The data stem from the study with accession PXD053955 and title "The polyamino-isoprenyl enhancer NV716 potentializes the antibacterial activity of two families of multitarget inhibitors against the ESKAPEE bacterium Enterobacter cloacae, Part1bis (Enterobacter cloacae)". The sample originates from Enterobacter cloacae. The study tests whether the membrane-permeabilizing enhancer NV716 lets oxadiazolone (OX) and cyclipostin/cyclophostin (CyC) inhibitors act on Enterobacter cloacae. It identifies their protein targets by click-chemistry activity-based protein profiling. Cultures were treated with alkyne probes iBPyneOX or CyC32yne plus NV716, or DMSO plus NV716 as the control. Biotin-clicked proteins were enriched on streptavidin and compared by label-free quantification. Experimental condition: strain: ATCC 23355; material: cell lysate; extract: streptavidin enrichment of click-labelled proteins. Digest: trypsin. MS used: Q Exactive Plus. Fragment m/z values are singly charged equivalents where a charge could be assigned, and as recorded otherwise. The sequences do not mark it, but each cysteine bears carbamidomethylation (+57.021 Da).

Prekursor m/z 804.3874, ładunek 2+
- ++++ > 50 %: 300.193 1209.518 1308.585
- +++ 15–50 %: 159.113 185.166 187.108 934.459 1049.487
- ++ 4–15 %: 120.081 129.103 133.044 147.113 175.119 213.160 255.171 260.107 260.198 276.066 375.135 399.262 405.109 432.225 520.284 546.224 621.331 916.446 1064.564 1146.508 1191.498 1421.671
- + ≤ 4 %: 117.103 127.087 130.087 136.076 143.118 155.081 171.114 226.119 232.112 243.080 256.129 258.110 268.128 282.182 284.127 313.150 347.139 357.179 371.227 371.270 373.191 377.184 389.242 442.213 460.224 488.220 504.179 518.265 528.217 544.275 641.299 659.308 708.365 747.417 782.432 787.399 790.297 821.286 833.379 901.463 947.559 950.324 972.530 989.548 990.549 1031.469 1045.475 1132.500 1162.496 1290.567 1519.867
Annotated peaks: {"129.103": "y1-H2O", "130.087": "y1-NH3", "133.044": "imm C(cam)", "147.113": "y1", "159.113": "a2", "185.166": "int. VI-CO", "187.108": "b2", "213.160": "int. VI", "232.112": "int. VC-CO", "260.107": "int. VC", "260.198": "y2", "276.066": "int. CD", "282.182": "b3-H2O", "300.193": "b3", "371.227": "y3-H2O", "371.270": "a4", "373.191": "int. IVC", "375.135": "int. VCD", "389.242": "y3", "399.262": "b4", "405.109": "int. CDE", "488.220": "int. IVCD", "504.179": "int. VCDE", "520.284": "y4", "546.224": "int. PSTME", "621.331": "y5", "659.308": "int. PSTMEL", "708.365": "y6", "787.399": "y7-H2O", "916.446": "y8-H2O", "934.459": "y8", "1031.469": "y9-H2O", "1049.487": "y9", "1191.498": "y10-H2O", "1209.518": "y10", "1290.567": "y11-H2O", "1308.585": "y11", "1421.671": "y12"}
ID: SVIVCDEPSTMELK, confident, 99%
Chemical formula: C67H114N16O25S2; Theoretical neutral mass: 1606.7582 Da; Explained intensity: 84%; Bonds covered: 11 of 13; Source protein: Glucosamine-6-phosphate deaminase (nagB, A0A7H8UJ96); Protein positions: 235-248; Species: Enterobacter cloacae